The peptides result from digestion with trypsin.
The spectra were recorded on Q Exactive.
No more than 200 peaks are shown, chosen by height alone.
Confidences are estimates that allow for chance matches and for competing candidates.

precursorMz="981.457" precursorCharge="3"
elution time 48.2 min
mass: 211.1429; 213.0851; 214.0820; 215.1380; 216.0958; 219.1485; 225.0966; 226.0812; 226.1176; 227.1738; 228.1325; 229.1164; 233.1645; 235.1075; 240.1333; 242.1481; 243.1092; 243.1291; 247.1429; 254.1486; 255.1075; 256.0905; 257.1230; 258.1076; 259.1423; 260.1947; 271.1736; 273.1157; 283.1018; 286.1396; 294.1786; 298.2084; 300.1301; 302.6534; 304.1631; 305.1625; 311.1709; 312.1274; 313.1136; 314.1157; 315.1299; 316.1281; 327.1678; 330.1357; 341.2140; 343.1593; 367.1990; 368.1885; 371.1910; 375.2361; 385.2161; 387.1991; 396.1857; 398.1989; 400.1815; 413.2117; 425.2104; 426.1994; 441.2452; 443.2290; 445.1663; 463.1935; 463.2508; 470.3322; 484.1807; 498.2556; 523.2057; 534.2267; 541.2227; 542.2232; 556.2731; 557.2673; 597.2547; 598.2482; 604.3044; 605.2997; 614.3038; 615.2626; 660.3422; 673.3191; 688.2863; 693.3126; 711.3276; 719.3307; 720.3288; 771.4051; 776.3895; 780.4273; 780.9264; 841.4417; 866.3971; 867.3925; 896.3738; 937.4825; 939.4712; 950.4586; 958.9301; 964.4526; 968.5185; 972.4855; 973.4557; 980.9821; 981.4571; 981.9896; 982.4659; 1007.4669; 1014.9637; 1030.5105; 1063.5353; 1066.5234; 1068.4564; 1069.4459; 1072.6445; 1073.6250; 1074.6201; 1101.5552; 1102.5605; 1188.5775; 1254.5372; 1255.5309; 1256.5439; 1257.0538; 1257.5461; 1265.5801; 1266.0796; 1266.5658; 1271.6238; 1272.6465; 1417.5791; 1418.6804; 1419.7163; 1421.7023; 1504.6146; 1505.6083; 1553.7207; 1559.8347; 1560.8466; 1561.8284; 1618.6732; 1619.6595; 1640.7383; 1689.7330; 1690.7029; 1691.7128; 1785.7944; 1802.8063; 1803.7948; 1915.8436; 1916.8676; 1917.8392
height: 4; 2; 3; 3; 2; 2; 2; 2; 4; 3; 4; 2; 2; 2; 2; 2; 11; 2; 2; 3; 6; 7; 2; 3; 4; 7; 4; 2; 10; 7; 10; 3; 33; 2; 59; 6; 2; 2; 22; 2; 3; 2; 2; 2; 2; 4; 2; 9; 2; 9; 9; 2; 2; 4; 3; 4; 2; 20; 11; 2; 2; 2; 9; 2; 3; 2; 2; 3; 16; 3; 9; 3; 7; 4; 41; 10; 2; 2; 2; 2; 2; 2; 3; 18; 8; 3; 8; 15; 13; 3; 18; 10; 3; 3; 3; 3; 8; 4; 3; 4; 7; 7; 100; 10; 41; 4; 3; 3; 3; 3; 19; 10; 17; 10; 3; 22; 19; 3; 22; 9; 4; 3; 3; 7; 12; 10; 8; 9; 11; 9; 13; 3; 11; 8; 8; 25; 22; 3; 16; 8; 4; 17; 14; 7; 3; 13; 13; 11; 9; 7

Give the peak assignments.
[(304.16, "y(2) +ER"), (604.30, "y(5) +GKD"), (302.65, "y(5)(2+)"), (719.33, "y(6) +N[Deamidated]"), (866.40, "y(7) +F"), (1068.46, "y(9) +SD"), (1254.54, "y(10) +W"), (1417.58, "y(11) +Y"), (1504.61, "y(12) +S"), (1618.67, "y(13) +N"), (1689.73, "y(14) +A"), (1802.81, "y(15) +L"), (1265.58, "y(23)(2+)"), (243.11, "b(3) +NAG"), (300.13, "b(4) +G"), (413.21, "b(5) +I"), (1785.79, "y(15)-17"), (225.10, "b(3)-18"), (226.08, "b(3)-17"), (283.10, "b(4)-17"), (396.19, "b(5)-17"), (896.37, "b(11)-18"), (1421.70, "b(16)-17"), (385.22, "a(5)"), (981.46, "precursor(3+)"), (228.13, "internal-GGI"), (286.14, "internal-IGD"), (343.16, "internal-GIGD"), (720.33, "y(6) isotope"), (867.39, "y(7) isotope"), (1255.53, "y(10) isotope"), (1256.54, "y(10) 2nd isotope"), (1257.55, "y(10) 3rd isotope"), (1266.08, "y(23)(2+) isotope"), (1505.61, "y(12) isotope"), (1803.79, "y(15) isotope")]

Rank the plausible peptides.
NAGGIGDGGNTILLANSYWSDFN[Deamidated]GKDER (firm, 98%)

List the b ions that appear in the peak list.
b3, b4 and b5.